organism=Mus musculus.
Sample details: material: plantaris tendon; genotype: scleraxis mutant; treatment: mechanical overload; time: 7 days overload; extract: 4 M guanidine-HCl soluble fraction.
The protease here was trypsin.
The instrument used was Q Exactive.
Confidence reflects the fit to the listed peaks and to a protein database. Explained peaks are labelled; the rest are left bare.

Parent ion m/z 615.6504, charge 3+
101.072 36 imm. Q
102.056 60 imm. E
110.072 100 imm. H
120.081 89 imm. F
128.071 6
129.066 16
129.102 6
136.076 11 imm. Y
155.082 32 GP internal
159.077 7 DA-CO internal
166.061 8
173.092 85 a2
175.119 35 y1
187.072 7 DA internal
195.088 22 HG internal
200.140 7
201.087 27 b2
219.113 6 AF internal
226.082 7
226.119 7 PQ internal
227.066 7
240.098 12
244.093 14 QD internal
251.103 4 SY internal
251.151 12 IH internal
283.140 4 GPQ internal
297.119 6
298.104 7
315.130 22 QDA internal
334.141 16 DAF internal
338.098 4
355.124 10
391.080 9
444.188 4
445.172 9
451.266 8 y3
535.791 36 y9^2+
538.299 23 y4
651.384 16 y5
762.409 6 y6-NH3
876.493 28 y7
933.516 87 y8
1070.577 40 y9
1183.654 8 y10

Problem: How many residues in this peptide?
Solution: 16 residues long.

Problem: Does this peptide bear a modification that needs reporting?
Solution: The answer is no.

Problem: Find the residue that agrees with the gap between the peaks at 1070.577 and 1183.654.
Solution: The distance between the peaks is 113.077, which fits the residue mass of leucine or isoleucine (L/I), 113.084.

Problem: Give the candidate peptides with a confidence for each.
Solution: AEQDAFIHGPQLSYLR, high

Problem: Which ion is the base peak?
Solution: mz=110.072; ion=imm. H; description=the immonium ion of histidine

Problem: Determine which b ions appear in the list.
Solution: b2.

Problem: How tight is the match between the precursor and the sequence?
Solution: The error is +4.2 ppm relative to the theoretical m/z of 615.6478.

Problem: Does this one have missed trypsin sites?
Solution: Count: 0.